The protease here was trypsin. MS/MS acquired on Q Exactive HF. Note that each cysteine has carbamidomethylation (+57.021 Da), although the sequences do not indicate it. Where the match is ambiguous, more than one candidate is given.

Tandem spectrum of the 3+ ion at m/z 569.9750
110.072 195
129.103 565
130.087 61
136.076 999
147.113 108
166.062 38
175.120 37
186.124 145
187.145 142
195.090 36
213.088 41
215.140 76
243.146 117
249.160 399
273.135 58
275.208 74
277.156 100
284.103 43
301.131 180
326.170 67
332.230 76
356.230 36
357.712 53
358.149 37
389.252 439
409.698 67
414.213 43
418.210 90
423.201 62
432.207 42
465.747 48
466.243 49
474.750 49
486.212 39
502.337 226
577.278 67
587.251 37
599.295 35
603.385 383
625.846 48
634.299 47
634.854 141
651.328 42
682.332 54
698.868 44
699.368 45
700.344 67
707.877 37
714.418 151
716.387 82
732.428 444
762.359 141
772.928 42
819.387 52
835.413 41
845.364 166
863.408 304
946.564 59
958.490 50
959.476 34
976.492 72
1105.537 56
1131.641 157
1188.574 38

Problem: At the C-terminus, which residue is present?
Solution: The residue is lysine (K).

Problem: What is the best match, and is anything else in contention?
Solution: YLYHGQTLETLGGKK
Confidence in the match: confident
Lower-ranked matches: none found

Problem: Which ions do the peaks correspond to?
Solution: 110.072 [imm. H], 129.103 [y1-H2O], 130.087 [y1-NH3], 136.076 [imm. Y], 147.113 [y1], 186.124 [int(GK)], 187.145 [int(TL-CO)], 195.090 [int(HG)], 215.140 [int(TL)], 243.146 [int(GGK)], 249.160 [a2], 273.135 [int(YH-CO)], 275.208 [y2], 277.156 [b2], 301.131 [int(YH)], 332.230 [y3], 356.230 [int(LGGK)], 357.712 [y7-H2O++], 389.252 [y4], 414.213 [int(LYH)], 423.201 [b7-H2O++], 432.207 [b7++], 486.212 [int(YHGQ)], 502.337 [y5], 577.278 [b4], 603.385 [y6], 625.846 [y12-H2O++], 634.299 [b5], 634.854 [y12++], 651.328 [b11-H2O++], 707.877 [y13-NH3++], 714.418 [y7-H2O], 716.387 [y13++], 732.428 [y7], 762.359 [b6], 772.928 [y14++], 835.413 [a7], 863.408 [b7], 946.564 [y9], 958.490 [b8-H2O], 976.492 [b8], 1105.537 [b9], 1131.641 [y11], 1188.574 [b10-H2O]